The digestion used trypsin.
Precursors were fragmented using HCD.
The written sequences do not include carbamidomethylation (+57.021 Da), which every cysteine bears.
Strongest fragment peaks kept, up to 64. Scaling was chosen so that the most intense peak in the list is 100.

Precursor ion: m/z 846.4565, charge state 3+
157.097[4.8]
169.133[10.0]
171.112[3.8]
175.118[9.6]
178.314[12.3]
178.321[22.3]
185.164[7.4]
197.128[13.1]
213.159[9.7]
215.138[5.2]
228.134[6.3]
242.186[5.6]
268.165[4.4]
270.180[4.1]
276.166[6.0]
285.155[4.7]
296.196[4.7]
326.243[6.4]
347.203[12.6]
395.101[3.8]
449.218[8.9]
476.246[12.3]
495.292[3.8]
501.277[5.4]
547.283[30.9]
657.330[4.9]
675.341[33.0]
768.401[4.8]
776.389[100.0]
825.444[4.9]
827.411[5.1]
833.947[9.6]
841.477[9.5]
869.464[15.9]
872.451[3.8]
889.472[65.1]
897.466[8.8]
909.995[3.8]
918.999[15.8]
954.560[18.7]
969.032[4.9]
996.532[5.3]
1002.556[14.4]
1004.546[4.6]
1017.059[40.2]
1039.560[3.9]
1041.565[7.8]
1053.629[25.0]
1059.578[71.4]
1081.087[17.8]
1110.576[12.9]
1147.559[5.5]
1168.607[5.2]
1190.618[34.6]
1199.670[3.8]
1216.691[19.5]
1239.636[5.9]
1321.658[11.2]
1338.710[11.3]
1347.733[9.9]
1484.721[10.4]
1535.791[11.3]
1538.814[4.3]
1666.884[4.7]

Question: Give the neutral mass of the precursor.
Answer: 2536.348 Da, i.e. (m/z − 1.00728) × 3.

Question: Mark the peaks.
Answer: 175.118 is y1, 276.166 is y2, 347.203 is y3, 476.246 is y4, 547.283 is y5, 675.341 is y6, 776.389 is y7, 889.472 is y8, 1002.556 is y9, 1059.578 is y10, 1190.618 is y11, 1321.658 is y12, 1484.721 is y13, 242.186 is b2, 841.477 is b8, 954.560 is b9, 1053.629 is b10, 1216.691 is b11, 1347.733 is b12, 1535.791 is b14, 768.401 is b14++, 657.330 is y6-H2O, 872.451 is y8-NH3, 1041.565 is y10-H2O, 169.133 is b3-H2O++, 1199.670 is b11-NH3, 171.112 is int GI, 197.128 is int LT-H2O, 215.138 is int LT, 270.180 is int GIV, 285.155 is int NGI

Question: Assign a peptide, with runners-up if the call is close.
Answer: IKIVTDNGIVYMMGLLTQAEATR, 0.99
Likely also present: VLLVANGDDVNIGAPVVAGATVVAEVISQGRHDK/4 at m/z 846.71, with 213.159 is b2, 326.243 is b3, 827.411 is y7, 897.466 is b9, 996.532 is b10, 1039.560 is y9, 1110.576 is b11, 1168.607 is y10, 1239.636 is y11, 1338.710 is y12, 1666.884 is y16